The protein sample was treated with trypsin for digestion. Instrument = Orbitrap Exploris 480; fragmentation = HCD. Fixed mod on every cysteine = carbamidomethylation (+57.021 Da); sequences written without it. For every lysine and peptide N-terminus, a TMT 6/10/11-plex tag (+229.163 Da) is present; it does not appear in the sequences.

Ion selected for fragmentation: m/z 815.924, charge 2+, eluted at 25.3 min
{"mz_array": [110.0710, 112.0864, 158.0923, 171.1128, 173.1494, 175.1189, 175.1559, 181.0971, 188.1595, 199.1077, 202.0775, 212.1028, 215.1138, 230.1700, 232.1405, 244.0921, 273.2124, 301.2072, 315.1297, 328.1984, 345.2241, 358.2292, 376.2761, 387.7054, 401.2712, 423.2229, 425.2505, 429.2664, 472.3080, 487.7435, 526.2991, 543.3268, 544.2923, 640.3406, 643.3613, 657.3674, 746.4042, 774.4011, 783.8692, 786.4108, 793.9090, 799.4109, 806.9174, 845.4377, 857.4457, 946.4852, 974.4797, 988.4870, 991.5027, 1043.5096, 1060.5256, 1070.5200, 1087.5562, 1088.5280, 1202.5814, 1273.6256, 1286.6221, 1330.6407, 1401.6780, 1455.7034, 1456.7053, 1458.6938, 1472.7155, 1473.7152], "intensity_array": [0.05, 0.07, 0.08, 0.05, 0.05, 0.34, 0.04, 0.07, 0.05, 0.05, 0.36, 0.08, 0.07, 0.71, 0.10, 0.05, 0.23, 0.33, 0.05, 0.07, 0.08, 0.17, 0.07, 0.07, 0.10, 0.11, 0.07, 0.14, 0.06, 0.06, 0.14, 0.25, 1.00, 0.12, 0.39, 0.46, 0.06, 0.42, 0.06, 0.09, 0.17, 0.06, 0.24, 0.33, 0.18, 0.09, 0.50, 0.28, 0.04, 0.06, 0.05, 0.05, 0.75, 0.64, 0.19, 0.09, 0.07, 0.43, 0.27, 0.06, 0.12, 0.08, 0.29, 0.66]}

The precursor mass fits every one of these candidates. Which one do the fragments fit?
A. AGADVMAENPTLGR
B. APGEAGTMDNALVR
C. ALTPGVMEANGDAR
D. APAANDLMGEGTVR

A: AGADVMAENPTLGR. b and y ions matched to peaks: 22 for A, 4 for B, 4 for C and 4 for D.

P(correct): 99%
Annotation:
b_4 544.29
y_10 1087.56
cleaved tag 230.17
b_9 1088.53
b_8 974.48
y_6 657.37
y_13 1330.64
b_6 774.40
b_5 643.36
y_1 175.12
b_7 845.44
b_1 301.21
y_9 988.49
y_5 543.33
prec-18^2 806.92
a_1 273.21
y_11 1202.58
y_8 857.45
b_2 358.23
b_3 429.27
y_5-17 526.30
y_6-17 640.34
a_3 401.27
y_2 232.14
y_7 786.41
a_8 946.49
y_12 1273.63
internal-NP 212.10
y_1-17 158.09
y_3 345.22
y_3-17 328.20
y_2-17 215.11
b_11 1286.62
internal-PT-18 181.10
immonium R-17 112.09
a_6 746.40
internal-PT 199.11
internal-LG 171.11
internal-EN 244.09
a_9 1060.53
internal-AEN 315.13
b_9-18 1070.52